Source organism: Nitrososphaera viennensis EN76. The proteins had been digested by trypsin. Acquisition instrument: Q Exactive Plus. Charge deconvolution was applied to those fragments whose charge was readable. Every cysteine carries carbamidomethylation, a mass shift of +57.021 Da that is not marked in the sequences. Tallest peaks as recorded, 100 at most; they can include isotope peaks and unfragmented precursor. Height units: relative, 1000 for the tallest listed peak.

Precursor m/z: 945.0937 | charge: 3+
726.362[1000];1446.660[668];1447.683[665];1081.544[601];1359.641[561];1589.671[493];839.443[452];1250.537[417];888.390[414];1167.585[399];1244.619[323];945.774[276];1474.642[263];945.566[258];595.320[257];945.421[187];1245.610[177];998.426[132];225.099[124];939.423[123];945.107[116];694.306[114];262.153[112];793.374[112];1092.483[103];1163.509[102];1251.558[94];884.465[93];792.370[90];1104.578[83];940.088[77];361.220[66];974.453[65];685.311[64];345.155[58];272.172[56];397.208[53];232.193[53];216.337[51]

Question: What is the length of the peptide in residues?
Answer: 24 residues long.

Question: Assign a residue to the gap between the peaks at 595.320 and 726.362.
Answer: The residue matching the gap of 131.042 is methionine (M), residue mass 131.040.

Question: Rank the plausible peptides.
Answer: CEVDRIDGFASHSDYNQLMAYVSR, 0.99

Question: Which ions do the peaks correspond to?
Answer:
* 726.36 = y6
* 1446.66 = y12
* 1081.54 = y9
* 1359.64 = y11
* 1589.67 = b14
* 839.44 = y7
* 1250.54 = b11
* 888.39 = b7
* 1244.62 = y10
* 1474.64 = b13
* 595.32 = y5
* 225.10 = int. SH
* 939.42 = p-NH3³⁺
* 694.31 = b12²⁺
* 262.15 = y2
* 1092.48 = b9
* 1163.51 = b10
* 792.37 = y13²⁺
* 361.22 = y3
* 685.31 = b12-H2O²⁺